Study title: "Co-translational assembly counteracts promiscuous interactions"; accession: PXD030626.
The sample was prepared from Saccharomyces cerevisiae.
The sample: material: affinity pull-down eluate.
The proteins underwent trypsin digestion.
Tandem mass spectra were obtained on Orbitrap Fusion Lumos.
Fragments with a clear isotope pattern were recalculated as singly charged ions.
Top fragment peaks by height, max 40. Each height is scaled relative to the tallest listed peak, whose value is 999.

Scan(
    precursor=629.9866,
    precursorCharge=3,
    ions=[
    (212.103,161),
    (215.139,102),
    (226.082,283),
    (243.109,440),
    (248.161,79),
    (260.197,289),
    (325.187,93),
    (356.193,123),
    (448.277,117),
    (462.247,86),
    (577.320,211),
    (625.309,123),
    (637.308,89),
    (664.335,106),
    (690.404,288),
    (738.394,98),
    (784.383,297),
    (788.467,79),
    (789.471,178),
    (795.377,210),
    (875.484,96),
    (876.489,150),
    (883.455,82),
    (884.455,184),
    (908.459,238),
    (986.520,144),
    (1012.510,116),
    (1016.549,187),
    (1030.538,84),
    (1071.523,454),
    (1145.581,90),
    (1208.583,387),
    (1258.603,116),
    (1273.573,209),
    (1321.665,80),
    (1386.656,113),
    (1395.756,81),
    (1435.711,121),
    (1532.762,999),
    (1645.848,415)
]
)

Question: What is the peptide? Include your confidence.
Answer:
  NQLPNLHYLMMSADLK: 99%

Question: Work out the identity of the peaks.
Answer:
- PN internal, 212.103
- b2-NH3, 226.082
- b2, 243.109
- y2, 260.197
- LPN internal, 325.187
- b3, 356.193
- PNLH internal, 462.247
- PNLHY internal, 625.309
- y6, 664.335
- PNLHYL internal, 738.394
- y7, 795.377
- y8, 908.459
- y9, 1071.523
- y10, 1208.583
- y11, 1321.665
- y12, 1435.711
- y13, 1532.762
- y14, 1645.848

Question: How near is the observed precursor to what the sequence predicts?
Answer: The calculated m/z comes out at 629.9867, for an error of -0.2 ppm.

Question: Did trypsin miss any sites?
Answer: The peptide contains none.

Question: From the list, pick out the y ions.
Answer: y2, y6, y7, y8, y9, y10, y11, y12, y13 and y14.

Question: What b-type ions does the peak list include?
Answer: b2 and b3.